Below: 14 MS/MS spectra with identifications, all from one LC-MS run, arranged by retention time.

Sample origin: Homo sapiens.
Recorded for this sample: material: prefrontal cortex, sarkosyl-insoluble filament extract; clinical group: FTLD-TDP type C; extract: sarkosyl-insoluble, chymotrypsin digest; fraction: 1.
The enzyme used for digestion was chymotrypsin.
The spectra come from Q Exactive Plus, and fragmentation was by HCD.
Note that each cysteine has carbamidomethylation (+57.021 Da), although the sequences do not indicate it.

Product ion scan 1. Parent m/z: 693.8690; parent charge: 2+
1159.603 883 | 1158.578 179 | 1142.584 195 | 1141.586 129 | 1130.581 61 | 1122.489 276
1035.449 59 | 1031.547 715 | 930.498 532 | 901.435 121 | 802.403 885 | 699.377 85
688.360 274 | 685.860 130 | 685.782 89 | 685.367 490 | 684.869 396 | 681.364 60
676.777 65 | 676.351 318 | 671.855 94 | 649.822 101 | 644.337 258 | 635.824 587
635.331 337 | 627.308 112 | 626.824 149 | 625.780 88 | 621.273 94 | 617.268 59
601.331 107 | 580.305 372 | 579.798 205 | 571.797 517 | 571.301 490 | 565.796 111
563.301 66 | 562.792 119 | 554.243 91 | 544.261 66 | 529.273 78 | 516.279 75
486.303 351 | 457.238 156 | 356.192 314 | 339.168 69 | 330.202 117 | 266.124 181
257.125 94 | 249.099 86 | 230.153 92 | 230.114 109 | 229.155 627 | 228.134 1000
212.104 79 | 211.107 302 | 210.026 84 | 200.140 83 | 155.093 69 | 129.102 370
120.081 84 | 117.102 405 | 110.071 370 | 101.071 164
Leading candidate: VQQTKNSDRTPL
Confidence in the match: 0.99
Competing matches: none
Fragment assignments: immonium Q (101.071), a2 (200.140), b2-NH3 (211.107), QT-H2O internal (212.104), b2 (228.134), y2 (229.155), QT internal (230.114), QQ internal (257.125), y3 (330.202), b3-NH3 (339.168), b3 (356.192), b4 (457.238), y4 (486.303), y9^2+ (516.279), b9^2+ (529.273), y10-H2O^2+ (571.301), y10-NH3^2+ (571.797), b10^2+ (579.798), y10^2+ (580.305), y5 (601.331), y11-H2O^2+ (635.331), y11-NH3^2+ (635.824), y11^2+ (644.337), b6-H2O (681.364), p-H2O^2+ (684.869), p-H2O^2+ isotope (685.367), y6 (688.360), b6 (699.377), y7 (802.403), b8 (901.435), y8 (930.498), y9 (1031.547), y10-H2O (1141.586), y10-NH3 (1142.584), b10 (1158.578), y10 (1159.603)

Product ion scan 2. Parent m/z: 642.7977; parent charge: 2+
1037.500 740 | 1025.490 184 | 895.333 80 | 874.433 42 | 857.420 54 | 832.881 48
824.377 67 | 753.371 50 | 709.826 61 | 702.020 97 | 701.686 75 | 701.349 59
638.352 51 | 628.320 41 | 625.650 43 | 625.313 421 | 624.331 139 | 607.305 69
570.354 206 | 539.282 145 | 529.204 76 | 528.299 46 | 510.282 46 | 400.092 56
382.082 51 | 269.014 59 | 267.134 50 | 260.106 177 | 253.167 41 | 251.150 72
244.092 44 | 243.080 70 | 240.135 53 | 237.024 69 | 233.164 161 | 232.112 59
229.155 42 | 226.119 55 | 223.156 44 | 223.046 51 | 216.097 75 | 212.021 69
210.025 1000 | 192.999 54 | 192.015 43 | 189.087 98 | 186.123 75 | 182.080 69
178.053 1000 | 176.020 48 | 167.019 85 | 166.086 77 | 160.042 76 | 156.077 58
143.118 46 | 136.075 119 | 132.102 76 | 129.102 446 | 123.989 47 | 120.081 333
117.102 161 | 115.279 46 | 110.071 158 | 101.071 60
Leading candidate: VCGSQDVGKSTF
Confidence in the match: 0.90
Competing matches: none
Fragment assignments: immonium Q (101.071), immonium F (120.081), y1 (166.086), a2 (232.112), b2 (260.106), y2 (267.134), y5 (539.282), y6 (638.352), y7 (753.371), y10 (1025.490)

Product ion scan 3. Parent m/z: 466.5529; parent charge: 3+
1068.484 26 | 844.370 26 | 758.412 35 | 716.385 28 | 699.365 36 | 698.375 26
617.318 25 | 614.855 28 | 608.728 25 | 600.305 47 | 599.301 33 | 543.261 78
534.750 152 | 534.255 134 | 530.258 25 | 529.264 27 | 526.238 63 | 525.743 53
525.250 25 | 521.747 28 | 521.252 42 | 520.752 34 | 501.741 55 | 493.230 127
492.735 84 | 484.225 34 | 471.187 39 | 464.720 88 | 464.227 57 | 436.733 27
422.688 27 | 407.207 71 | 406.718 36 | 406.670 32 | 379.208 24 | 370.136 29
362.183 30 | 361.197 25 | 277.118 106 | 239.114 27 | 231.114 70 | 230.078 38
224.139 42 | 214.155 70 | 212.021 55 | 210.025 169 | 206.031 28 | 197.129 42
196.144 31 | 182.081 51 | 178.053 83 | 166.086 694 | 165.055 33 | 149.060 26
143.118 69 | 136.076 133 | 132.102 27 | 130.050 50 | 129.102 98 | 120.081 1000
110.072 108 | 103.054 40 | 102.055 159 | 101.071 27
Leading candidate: QLHTHVNDGTEF
Confidence in the match: 0.90
Competing matches: none
Fragment assignments: a1 (101.071), immonium E (102.055), immonium H (110.072), immonium F (120.081), y1 (166.086), a2 (214.155), b2-H2O (224.139), ND internal (230.078), HT internal (239.114), y2-H2O (277.118), b3-H2O (361.197), b3-NH3 (362.183), b3 (379.208), b7-NH3^2+ (407.207), b8-H2O^2+ (464.227), b8-NH3^2+ (464.720), b9-H2O^2+ (492.735), b9-NH3^2+ (493.230), b9^2+ (501.741), b10-H2O^2+ (543.261), b5-H2O (599.301), b5 (617.318), b6-H2O (698.375), b6 (716.385)

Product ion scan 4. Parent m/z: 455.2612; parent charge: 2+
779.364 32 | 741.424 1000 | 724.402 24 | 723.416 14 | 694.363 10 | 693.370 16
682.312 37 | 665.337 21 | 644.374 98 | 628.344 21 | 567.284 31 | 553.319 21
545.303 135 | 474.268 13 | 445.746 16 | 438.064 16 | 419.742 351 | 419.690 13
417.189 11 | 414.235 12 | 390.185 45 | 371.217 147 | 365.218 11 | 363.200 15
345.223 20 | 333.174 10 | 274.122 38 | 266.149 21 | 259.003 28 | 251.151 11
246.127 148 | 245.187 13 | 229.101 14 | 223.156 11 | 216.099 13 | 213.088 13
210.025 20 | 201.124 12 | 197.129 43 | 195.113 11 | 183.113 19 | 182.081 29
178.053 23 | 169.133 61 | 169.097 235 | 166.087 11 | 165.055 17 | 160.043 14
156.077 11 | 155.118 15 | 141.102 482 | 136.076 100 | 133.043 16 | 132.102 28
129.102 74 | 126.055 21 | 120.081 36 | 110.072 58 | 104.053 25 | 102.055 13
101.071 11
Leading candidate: APPVAERGL
Confidence in the match: 0.99
Competing matches: none
Fragment assignments: immonium E (102.055), y1 (132.102), a2 (141.102), b2 (169.097), PV-CO internal (169.133), PP internal (195.113), PV internal (197.129), b3 (266.149), y3 (345.223), b4 (365.218), y7^2+ (371.217), y8^2+ (419.742), y4 (474.268), y5 (545.303), y6 (644.374), y7-H2O (723.416), y7-NH3 (724.402), y7 (741.424)

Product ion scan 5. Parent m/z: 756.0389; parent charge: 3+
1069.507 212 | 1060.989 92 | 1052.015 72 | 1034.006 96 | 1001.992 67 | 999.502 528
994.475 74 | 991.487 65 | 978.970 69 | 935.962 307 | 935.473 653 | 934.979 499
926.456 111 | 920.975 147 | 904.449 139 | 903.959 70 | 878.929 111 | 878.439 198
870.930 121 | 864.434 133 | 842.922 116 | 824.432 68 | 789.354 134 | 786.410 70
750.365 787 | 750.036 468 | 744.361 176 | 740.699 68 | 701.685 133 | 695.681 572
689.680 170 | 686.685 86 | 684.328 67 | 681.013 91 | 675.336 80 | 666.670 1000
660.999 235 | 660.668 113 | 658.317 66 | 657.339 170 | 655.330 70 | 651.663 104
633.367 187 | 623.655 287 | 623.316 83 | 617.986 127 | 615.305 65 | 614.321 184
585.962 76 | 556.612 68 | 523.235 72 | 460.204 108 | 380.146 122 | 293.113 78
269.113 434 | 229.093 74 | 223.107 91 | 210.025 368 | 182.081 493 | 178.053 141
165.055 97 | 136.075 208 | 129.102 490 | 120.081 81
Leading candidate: KSEDEANRDRVAAKNALESY
Confidence in the match: 0.90
Competing matches: none
Fragment assignments: immonium Y (136.075), y1 (182.081), y2 (269.113), y3-H2O (380.146), b4 (460.204), b9^2+ (523.235), y18^3+ (684.328), p-H2O^3+ (750.036), p-NH3^3+ (750.365), b15^2+ (842.922), b16^2+ (878.439), y16^2+ (903.959), b17^2+ (934.979), b17^2+ isotope (935.473), b18^2+ (999.502), b19-H2O^2+ (1034.006), y19-NH3^2+ (1060.989), y19^2+ (1069.507)

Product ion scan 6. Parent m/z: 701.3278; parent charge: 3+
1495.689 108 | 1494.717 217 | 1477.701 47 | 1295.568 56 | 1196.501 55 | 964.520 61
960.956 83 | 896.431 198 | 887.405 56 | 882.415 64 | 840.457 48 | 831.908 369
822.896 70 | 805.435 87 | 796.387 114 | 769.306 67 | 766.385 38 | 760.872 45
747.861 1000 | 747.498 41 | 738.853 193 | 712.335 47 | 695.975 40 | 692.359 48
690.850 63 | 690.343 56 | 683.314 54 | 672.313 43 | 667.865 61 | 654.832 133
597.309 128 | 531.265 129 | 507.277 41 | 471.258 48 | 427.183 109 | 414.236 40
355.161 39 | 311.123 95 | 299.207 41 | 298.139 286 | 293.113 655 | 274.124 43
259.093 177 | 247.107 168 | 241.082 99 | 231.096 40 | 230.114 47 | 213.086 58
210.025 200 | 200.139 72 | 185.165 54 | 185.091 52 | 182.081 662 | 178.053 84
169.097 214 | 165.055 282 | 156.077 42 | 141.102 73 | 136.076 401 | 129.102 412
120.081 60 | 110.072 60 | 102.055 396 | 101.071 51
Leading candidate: AKVDQALHTQTDADPAEEY
Confidence in the match: 0.98
Competing matches: none
Fragment assignments: immonium Q (101.071), immonium E (102.055), immonium H (110.072), immonium Y (136.076), b3-H2O^2+ (141.102), PA internal (169.097), y1 (182.081), DP-CO internal (185.091), b2 (200.139), DP internal (213.086), TQ internal (230.114), EE-CO internal (231.096), EE-H2O internal (241.082), EE internal (259.093), y2-H2O (293.113), PAE internal (298.139), b3 (299.207), y2 (311.123), ADPA internal (355.161), b4 (414.236), PAEE internal (427.183), KVDQ internal (471.258), b11^2+ (597.309), b12^2+ (654.832), b13^2+ (690.343), b13^2+ isotope (690.850), b14-H2O^2+ (738.853), b14^2+ (747.861), b15^2+ (796.387), b16-H2O^2+ (822.896), b16^2+ (831.908), b17^2+ (896.431), b18^2+ (960.956), b9 (964.520), b14-NH3 (1477.701), b14 (1494.717)

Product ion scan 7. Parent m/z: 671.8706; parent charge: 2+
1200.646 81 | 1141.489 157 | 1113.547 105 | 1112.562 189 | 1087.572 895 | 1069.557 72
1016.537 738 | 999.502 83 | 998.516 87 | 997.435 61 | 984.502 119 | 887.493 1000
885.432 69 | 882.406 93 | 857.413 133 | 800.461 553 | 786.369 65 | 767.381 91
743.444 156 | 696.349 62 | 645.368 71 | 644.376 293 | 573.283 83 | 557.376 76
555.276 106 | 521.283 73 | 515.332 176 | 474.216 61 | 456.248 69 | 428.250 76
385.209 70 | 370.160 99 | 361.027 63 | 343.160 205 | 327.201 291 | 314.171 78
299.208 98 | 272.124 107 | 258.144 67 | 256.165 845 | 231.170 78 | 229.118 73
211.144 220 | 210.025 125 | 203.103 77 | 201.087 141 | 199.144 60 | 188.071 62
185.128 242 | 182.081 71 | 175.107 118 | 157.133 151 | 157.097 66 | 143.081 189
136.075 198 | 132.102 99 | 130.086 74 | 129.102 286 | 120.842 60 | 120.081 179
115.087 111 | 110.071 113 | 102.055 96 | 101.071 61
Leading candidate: AAIAESGVERQVL
Confidence in the match: 0.99
Competing matches: none
Fragment assignments: immonium Q (101.071), immonium E (102.055), a2 (115.087), GV-CO internal (129.102), y1 (132.102), b2 (143.081), GV internal (157.097), AI-CO internal (157.133), AI internal (185.128), AE internal (201.087), VE internal (229.118), y2 (231.170), b3 (256.165), a4 (299.208), IAE internal (314.171), b4 (327.201), AIAE internal (385.209), a5 (428.250), b5 (456.248), y4 (515.332), y5 (644.376), y6 (743.444), y7 (800.461), y8 (887.493), b10 (984.502), y9-H2O (998.516), y9-NH3 (999.502), y9 (1016.537), y10-H2O (1069.557), y10 (1087.572), b11 (1112.562), y11 (1200.646)
Probably co-isolated: TTGSDDATCRLF (2+, m/z 672.30): b2 (203.103), y5 (696.349), y6 (767.381), y8 (997.435), y10 (1141.489)

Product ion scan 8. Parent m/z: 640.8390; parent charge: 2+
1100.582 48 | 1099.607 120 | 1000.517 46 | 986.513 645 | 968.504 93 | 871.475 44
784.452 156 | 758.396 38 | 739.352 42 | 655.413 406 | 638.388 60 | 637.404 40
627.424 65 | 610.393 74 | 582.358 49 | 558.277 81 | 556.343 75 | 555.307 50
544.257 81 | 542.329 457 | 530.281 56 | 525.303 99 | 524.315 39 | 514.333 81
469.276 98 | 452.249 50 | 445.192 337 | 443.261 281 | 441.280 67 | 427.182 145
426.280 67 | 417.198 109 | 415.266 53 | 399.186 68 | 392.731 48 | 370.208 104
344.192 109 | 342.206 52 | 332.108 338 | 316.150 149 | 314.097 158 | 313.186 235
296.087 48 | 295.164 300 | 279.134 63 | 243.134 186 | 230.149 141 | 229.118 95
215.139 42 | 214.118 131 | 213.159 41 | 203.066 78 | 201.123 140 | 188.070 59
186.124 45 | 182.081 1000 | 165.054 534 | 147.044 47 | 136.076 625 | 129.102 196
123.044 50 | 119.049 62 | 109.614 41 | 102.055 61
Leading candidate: TKNVVIESDLY
Confidence in the match: 0.99
Competing matches: none
Fragment assignments: immonium E (102.055), immonium Y (136.076), y1 (182.081), NV-CO internal (186.124), DL-CO internal (201.123), SD internal (203.066), VI internal (213.159), NV internal (214.118), IE-CO internal (215.139), DL internal (229.118), b2 (230.149), IE internal (243.134), y2 (295.164), NVV internal (313.186), ESD-H2O internal (314.097), SDL internal (316.150), ESD internal (332.108), b3 (344.192), b7^2+ (392.731), a4 (415.266), KNVV internal (441.280), b4 (443.261), IESD internal (445.192), a5 (514.333), b5-H2O (524.315), b5-NH3 (525.303), b5 (542.329), b6-H2O (637.404), b6-NH3 (638.388), b6 (655.413), y6 (739.352), b7 (784.452), b9-H2O (968.504), b9 (986.513), b10 (1099.607)

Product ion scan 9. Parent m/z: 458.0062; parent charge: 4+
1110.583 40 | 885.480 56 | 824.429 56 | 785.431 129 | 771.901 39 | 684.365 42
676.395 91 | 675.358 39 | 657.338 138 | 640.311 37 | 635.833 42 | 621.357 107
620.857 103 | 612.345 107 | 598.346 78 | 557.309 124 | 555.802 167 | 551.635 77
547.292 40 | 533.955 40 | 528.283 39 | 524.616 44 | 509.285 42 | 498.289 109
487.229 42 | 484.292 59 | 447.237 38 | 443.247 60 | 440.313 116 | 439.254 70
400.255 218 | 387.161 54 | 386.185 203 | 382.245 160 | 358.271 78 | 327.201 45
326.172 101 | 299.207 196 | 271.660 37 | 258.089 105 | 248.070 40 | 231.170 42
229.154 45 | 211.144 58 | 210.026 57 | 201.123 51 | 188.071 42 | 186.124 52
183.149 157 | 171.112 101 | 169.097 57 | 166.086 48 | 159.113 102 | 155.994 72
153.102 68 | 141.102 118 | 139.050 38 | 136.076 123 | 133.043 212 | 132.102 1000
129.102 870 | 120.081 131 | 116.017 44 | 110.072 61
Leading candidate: KGITPCKPIDIKCSVL
Confidence in the match: 0.99
Competing matches: none
Fragment assignments: y1 (132.102), immonium C(cam) (133.043), b3-H2O^2+ (141.102), b2-NH3 (169.097), b2 (186.124), y2 (231.170), b3 (299.207), PID internal (326.172), b4-H2O (382.245), PCK internal (386.185), b4 (400.255), PIDI internal (439.254), b9^2+ (498.289), b10-NH3^2+ (547.292), b10^2+ (555.802), b11^2+ (612.345), b6-NH3 (640.311), b6 (657.338), b12^2+ (676.395), b7 (785.431)

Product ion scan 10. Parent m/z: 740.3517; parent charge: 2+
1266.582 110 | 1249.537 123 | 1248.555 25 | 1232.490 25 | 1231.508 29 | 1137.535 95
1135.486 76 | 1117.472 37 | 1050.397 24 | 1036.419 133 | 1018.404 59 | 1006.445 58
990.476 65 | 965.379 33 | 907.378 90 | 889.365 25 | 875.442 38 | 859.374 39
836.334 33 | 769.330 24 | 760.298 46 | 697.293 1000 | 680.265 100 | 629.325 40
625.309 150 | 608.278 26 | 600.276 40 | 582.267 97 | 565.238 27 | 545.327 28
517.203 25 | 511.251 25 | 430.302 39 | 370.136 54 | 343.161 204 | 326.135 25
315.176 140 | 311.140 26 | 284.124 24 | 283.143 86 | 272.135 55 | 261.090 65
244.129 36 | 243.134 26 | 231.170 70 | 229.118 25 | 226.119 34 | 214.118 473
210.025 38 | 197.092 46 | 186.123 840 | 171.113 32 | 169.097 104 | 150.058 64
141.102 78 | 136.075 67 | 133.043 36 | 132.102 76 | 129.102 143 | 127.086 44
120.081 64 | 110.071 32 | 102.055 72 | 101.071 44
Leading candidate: NVEFDDSQDKAVL
Confidence in the match: 0.99
Competing matches: none
Fragment assignments: immonium Q (101.071), immonium E (102.055), immonium F (120.081), y1 (132.102), AV internal (171.113), a2 (186.123), b2-NH3 (197.092), b2 (214.118), VE internal (229.118), y2 (231.170), DK internal (244.129), b3-NH3 (326.135), b3 (343.161), y4 (430.302), y5 (545.327), y8 (875.442), y9 (990.476), b9 (1050.397), y10 (1137.535), b11-H2O (1231.508), b11 (1249.537), y11 (1266.582)

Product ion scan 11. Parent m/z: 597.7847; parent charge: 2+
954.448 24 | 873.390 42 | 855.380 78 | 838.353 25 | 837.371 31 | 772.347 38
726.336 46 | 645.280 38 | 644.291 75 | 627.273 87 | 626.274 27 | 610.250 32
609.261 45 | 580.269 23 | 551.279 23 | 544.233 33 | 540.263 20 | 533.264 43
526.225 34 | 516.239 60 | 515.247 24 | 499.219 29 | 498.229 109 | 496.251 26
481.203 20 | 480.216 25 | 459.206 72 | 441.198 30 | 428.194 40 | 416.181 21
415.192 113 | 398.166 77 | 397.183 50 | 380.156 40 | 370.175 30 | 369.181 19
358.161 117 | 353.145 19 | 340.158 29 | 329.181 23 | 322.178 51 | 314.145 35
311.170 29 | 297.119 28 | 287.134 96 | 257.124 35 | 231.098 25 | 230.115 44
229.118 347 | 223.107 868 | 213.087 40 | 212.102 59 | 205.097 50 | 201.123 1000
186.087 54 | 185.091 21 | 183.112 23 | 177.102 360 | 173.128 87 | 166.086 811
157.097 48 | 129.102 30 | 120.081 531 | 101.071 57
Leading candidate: DIETGQQTVGF
Confidence in the match: 0.99
Competing matches: none
Fragment assignments: immonium Q (101.071), immonium F (120.081), VG-CO internal (129.102), VG internal (157.097), y1 (166.086), GQ internal (186.087), a2 (201.123), y2-H2O (205.097), QT-H2O internal (212.102), ET-H2O internal (213.087), y2 (223.107), b2 (229.118), QT internal (230.115), ET internal (231.098), QQ internal (257.124), TGQ internal (287.134), QTV-H2O internal (311.170), GQQ internal (314.145), y3 (322.178), QTV internal (329.181), b3 (358.161), TGQQ internal (415.192), b4-H2O (441.198), b4 (459.206), b5-H2O (498.229), b5 (516.239), y5-H2O (533.264), y5 (551.279), b6-H2O (626.274), b6-NH3 (627.273), b6 (644.291), b7 (772.347), b8-H2O (855.380), b8 (873.390), b9-H2O (954.448)

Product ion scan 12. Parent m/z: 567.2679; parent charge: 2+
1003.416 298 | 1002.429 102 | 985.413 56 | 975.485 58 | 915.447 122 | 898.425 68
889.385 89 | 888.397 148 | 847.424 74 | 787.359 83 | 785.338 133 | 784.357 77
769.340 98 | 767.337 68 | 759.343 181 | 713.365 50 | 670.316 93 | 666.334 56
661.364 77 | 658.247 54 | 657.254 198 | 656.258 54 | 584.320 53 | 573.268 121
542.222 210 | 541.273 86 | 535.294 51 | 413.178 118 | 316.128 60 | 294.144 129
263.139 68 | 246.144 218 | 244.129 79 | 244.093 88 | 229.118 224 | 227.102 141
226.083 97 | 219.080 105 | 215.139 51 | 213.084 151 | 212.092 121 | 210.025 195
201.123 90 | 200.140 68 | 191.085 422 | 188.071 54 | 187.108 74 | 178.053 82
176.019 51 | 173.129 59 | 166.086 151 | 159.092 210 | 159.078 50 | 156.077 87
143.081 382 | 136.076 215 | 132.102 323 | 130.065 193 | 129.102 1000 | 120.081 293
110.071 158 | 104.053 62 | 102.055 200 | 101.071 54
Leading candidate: SMKPEWENL
Confidence in the match: 0.99
Competing matches: none
Fragment assignments: immonium E (102.055), immonium M (104.053), y1 (132.102), immonium W (159.092), a2 (191.085), b2 (219.080), y2-NH3 (229.118), y2 (246.144), PEW internal (413.178), KPEW internal (541.273), PEWE internal (542.222), b5 (573.268), b6 (759.343), y6-H2O (769.340), y6 (787.359), b7 (888.397), y7-NH3 (898.425), y7 (915.447), b8-NH3 (985.413), b8 (1002.429)

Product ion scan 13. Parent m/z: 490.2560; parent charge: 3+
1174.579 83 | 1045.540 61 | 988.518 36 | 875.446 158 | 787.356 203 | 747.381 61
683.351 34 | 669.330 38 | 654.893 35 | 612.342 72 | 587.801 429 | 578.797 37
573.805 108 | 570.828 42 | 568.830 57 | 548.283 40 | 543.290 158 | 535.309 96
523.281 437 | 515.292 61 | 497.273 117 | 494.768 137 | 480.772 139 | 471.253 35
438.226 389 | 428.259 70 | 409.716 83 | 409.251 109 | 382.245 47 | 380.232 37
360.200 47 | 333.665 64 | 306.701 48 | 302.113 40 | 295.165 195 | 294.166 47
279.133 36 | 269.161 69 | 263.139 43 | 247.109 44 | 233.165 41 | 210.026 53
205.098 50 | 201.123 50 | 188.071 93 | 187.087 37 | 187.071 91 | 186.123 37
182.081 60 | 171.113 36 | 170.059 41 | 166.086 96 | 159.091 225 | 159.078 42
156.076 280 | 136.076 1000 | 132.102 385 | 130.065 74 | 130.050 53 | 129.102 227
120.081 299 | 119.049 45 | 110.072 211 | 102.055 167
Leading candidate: HRLGGPEAGLGEYL
Confidence in the match: 0.99
Competing matches: none
Fragment assignments: immonium E (102.055), immonium H (110.072), y1 (132.102), immonium Y (136.076), LG internal (171.113), GE internal (187.071), b2 (294.166), y2 (295.165), b8^2+ (409.716), b9^2+ (438.226), b10^2+ (494.768), b11^2+ (523.281), b12-H2O^2+ (578.797), b12^2+ (587.801), b13^2+ (669.330), b7 (747.381), b9 (875.446), b10 (988.518), b11 (1045.540), b12 (1174.579)

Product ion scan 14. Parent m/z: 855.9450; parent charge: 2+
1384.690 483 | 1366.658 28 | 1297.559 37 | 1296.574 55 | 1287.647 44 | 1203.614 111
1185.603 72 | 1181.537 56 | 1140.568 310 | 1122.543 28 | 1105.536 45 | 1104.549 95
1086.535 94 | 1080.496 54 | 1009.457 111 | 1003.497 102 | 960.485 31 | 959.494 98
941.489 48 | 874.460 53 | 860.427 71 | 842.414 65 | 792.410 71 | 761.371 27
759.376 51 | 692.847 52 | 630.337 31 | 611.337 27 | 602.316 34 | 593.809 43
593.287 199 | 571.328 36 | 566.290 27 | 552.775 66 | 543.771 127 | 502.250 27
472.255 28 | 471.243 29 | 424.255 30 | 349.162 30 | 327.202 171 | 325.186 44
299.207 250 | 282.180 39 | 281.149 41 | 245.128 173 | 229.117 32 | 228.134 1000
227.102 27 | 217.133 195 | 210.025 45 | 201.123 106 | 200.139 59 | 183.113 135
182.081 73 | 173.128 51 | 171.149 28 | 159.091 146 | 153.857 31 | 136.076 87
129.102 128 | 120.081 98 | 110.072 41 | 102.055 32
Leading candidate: AGVVPFPGGHPALETVY
Confidence in the match: 0.90
Competing matches: none
Fragment assignments: immonium E (102.055), immonium H (110.072), immonium F (120.081), immonium Y (136.076), TV-CO internal (173.128), y1 (182.081), TV-H2O internal (183.113), a3 (200.139), TV internal (201.123), PF-CO internal (217.133), b3 (228.134), PF internal (245.128), y2 (281.149), PAL internal (282.180), a4 (299.207), b4 (327.202), PGGH internal (349.162), b5 (424.255), b6 (571.328), PALETV internal (611.337), y13^2+ (692.847), y7 (792.410), y11 (1140.568), y13 (1384.690)